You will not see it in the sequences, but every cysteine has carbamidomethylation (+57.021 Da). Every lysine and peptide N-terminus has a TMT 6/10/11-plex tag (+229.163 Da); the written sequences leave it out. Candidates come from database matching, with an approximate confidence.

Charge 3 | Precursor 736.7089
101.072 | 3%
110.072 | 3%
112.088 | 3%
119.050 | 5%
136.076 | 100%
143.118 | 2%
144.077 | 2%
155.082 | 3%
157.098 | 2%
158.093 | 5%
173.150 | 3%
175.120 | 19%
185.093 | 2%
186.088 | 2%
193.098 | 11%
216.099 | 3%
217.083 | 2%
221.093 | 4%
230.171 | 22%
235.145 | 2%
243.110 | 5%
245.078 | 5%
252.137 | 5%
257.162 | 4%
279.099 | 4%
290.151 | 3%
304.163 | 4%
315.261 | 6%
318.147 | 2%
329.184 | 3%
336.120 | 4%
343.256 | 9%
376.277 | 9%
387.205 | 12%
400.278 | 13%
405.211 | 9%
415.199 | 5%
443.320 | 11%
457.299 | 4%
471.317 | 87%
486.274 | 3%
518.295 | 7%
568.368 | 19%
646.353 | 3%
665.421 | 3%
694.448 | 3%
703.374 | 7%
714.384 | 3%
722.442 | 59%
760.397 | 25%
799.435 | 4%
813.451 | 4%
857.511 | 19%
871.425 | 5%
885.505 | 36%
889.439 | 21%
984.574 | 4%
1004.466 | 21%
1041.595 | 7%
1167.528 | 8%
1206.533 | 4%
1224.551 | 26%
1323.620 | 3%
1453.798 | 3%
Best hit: IGAPPGYVGYDEGGQLTER - confident, 99%
Mods: only the fixed ones
Chemical formula: C95[13C]4H151N24[15N]O32
Theoretical neutral mass: 2207.1062 Da
Precursor error: -0.6 ppm
Share of listed intensity explained: 89%
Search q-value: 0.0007
Protein: ATP-dependent Clp protease ATP-binding subunit (clpC2, Q0K1F3)
Location: 674-692
Species: Cupriavidus necator
Precursor neutral mass: 2207.105 Da
Specificity: one end was not made by the enzyme
Peak assignments:
175.120	y1 +R
304.163	y2 +E
405.211	y3 +T
518.295	y4 +L
646.353	y5 +Q
703.374	y6 +G
760.397	y7 +G
889.439	y8 +E
1004.466	y9 +D
1167.528	y10 +Y
1224.551	y11 +G
1323.620	y12 +V
343.256	b1 +I
400.278	b2 +G
471.317	b3 +A
568.368	b4 +P
665.421	b5 +P
722.442	b6 +G
885.505	b7 +Y
984.574	b8 +V
1041.595	b9 +G
158.093	y1-NH3
871.425	y8-H2O
1206.533	y11-H2O
315.261	a1
443.320	a3
694.448	a6
857.511	a7
155.082	internal-PG
157.098	internal-VG
186.088	internal-GQ
193.098	internal-GY-CO
217.083	internal-DE-CO
221.093	internal-GY
243.110	internal-GGQ
245.078	internal-DE
252.137	internal-PPG
279.099	internal-YD
318.147	internal-PGY
336.120	internal-GYD
415.199	internal-PPGY
101.072	imm(Q)
112.088	imm(R-NH3)
136.076	imm(Y)
230.171	tag ion

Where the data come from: Sample source (organism): Cupriavidus necator H16. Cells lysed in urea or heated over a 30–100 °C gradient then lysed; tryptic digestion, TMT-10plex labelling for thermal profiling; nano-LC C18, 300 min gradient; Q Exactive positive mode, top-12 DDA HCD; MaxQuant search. Sample details: strain: H16; material: cells. The digest was prepared with trypsin. Instrument of acquisition: Q Exactive. Fragments with a clear isotope pattern were recalculated as singly charged ions.